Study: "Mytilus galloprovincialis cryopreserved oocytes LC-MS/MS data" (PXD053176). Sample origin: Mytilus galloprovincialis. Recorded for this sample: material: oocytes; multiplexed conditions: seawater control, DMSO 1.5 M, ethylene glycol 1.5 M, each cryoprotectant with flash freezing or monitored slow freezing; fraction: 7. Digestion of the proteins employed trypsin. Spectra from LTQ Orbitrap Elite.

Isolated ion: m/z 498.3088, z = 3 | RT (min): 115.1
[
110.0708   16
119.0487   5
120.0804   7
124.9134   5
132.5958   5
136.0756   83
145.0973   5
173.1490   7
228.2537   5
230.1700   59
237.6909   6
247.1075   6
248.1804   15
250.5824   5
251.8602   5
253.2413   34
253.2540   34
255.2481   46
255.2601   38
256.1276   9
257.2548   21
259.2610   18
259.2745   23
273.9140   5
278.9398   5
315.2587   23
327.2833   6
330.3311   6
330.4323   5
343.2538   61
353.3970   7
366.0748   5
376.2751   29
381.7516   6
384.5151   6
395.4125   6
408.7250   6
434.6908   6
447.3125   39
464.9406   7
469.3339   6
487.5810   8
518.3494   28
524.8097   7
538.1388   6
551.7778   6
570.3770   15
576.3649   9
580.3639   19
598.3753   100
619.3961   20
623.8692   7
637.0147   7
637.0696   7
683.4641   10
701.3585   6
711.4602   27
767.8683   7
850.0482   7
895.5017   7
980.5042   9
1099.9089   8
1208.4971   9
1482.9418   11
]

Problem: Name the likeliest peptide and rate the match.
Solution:
1) [TMT6plex]-LPGTIYTAAK[TMT6plex] (secure)

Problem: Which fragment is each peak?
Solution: 376.2751 (y1), 447.3125 (y2), 518.3494 (y3), 619.3961 (y4), 343.2538 (b1), 598.3753 (b4), 711.4602 (b5), 580.3639 (b4-H2O), 315.2587 (a1), 469.3339 (a3), 570.3770 (a4), 683.4641 (a5), 256.1276 (internal PGT), 136.0756 (Y immonium), 230.1700 (intact tag)

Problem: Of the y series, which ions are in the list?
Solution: y1, y2, y3 and y4.

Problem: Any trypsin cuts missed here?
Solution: No missed sites.